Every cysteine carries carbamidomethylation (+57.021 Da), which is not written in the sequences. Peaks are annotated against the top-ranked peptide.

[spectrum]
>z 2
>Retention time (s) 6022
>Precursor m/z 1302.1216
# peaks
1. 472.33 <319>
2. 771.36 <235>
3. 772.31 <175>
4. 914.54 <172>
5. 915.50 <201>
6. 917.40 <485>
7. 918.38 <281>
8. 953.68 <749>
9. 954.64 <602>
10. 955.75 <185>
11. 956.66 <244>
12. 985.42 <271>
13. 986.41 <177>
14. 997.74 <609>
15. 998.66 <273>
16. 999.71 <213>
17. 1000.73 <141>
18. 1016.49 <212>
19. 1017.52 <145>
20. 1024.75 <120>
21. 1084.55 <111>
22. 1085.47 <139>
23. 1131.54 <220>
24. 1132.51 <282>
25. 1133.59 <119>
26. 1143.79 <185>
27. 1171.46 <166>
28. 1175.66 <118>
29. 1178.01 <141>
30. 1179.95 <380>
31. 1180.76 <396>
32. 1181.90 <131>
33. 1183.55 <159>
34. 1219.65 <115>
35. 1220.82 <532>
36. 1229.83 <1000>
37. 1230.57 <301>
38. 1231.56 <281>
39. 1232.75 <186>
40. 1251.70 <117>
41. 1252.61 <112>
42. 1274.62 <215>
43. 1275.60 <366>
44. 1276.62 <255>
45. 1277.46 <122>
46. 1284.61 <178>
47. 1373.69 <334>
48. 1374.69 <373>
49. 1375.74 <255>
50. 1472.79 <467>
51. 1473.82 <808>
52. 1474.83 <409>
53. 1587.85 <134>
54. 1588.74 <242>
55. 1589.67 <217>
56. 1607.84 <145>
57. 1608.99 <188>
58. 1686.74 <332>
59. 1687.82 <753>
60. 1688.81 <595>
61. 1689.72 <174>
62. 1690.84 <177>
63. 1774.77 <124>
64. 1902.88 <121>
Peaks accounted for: 472.33 -> y4 | 917.40 -> y8 | 1016.49 -> y9 +V | 1131.54 -> y10 +D | 1230.57 -> y11 +V | 1588.74 -> y14 +CVV | 914.54 -> b8 | 1175.66 -> b10 +TC | 1274.62 -> b11 +V | 1373.69 -> b12 +V | 1472.79 -> b13 +V | 1587.85 -> b14 +D | 1686.74 -> b15 +V | 1179.95 -> y21^2 or b21^2 | 918.38 -> y8+i | 1017.52 -> y9+i | 1231.56 -> y11+i | 1589.67 -> y14+i
Suggested sequence: MISRTPEVTCVVVDVSQDDPEVQ - 0.90
Mods: only the fixed ones | Calculated mass: 2602.2255 Da | Precursor mass error: +1.2 ppm | Cleavages seen: 9 of 22 | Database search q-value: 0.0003 | Measured neutral mass: 2602.229 Da

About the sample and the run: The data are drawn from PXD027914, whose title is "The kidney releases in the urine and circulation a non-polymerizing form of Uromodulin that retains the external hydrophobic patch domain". The material is from Homo sapiens. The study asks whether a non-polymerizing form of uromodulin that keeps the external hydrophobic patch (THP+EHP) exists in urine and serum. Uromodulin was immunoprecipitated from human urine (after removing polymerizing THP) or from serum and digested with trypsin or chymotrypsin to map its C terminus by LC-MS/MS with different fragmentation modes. Recorded for this sample: method: Orbitrap Fusion Lumos, chymotrypsin digest, CID. The proteins were cleaved with chymotrypsin. Spectra were acquired by CID fragmentation. Low-resolution MS/MS; allow 0.5 m/z on fragment masses.